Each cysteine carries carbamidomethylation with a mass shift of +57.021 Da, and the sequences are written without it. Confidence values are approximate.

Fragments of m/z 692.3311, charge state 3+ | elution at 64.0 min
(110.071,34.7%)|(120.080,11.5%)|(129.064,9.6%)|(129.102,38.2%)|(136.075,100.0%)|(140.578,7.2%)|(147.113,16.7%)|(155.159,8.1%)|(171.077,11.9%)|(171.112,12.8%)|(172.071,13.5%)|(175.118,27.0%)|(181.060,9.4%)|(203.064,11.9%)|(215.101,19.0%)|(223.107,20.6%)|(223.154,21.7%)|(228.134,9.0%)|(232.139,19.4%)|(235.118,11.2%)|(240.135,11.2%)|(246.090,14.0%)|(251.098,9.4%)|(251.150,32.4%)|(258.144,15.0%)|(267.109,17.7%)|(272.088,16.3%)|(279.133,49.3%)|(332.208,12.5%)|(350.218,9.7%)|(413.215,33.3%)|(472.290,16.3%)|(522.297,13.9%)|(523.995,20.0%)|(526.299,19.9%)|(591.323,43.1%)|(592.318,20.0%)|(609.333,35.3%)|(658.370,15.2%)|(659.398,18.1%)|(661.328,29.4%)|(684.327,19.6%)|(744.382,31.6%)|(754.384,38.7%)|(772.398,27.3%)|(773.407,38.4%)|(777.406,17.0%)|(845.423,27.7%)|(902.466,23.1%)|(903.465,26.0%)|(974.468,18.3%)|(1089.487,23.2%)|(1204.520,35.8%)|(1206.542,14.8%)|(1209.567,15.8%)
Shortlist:
1. HLVTASYVDDETSMLHEK: secure
Modified residues: none | Elemental formula: C89H139N23O32S | Monoisotopic mass: 2073.9677 Da | Mass error: +1.8 ppm | Backbone bonds with an ion: 13 of 17 | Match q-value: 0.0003
Matched peaks: 110.071 is immonium H | 129.102 is y1-H2O | 136.075 is immonium Y | 147.113 is y1 | 215.101 is VD internal | 223.154 is a2 | 251.150 is b2 | 258.144 is y2-H2O | 267.109 is HE internal | 332.208 is b3-H2O | 350.218 is b3 | 413.215 is y3 | 522.297 is b5 | 526.299 is y4 | 591.323 is b6-H2O | 609.333 is b6 | 744.382 is y6 | 754.384 is b7-H2O | 772.398 is b7 | 845.423 is y7 | 974.468 is y8 | 1089.487 is y9 | 1204.520 is y10

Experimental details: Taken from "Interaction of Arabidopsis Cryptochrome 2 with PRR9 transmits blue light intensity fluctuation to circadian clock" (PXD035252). Sample organism: Arabidopsis thaliana. The sample: genotype: PRR9:PRR9-GFP transgenic; material: seedlings; treatment: blue light 40 µmol m-2 s-1; time: 5 h blue light from ZT0 (ZT5); medium: MS medium with 3% sucrose; extract: GFP-Trap immunoprecipitation of PRR9-GFP, on-bead trypsin digest. The digestion used trypsin. Instrument: Orbitrap Fusion Lumos; fragmentation: HCD.